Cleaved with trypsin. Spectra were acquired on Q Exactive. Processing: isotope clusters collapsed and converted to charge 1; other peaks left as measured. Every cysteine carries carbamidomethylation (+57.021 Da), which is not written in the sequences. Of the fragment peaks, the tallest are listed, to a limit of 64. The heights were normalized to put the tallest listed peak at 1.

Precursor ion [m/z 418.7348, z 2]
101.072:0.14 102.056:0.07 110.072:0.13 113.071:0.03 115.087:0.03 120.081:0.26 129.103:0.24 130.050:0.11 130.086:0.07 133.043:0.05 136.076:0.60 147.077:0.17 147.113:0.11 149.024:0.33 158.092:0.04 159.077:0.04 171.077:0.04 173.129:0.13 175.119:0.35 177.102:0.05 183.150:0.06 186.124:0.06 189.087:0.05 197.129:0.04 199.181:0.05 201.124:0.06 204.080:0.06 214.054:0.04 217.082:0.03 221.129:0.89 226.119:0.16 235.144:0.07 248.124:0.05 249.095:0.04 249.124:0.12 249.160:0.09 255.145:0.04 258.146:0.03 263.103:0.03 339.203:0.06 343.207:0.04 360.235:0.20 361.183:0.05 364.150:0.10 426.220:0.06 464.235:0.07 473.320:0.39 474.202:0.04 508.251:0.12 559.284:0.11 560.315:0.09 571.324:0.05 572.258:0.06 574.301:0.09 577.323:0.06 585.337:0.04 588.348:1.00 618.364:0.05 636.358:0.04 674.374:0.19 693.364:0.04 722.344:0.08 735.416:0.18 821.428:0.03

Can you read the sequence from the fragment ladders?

With a charge of 2+, the precursor at m/z 418.7348 amounts to 835.455 Da as a neutral molecule.

y ladder (C-terminus first), start = water + proton (19.018):
y1 175.119: +156.101 = R
y3 360.235: +185.116 = perhaps G + K (order unknown)
y4 473.320: +113.085 = L/I
y5 588.348: +115.028 = D
y6 735.416: +147.068 = F
Final y -> MH+: 101.05 = T

Take a proton (1.007) as the start and read the b series from the N-terminus:
b2 249.124: +248.117 = perhaps F + T (order unknown)
b3 364.150: +115.026 = D

What the steps support is TFDL{185.116}R; they leave the rest open. Each L may be isoleucine.

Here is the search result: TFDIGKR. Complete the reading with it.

185.116 = GK (calculated 185.116)
Calculated mass 835.455 Da; observed 835.455 Da.

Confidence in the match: 0.99
Annotated peaks: [(120.08, "imm(F)"), (158.09, "y1-17"), (175.12, "y1"), (186.12, "int GK"), (221.13, "a2"), (249.12, "b2"), (263.10, "int FD"), (343.21, "y3-17"), (360.24, "y3"), (364.15, "b3"), (473.32, "y4"), (571.32, "y5-17"), (588.35, "y5"), (735.42, "y6")]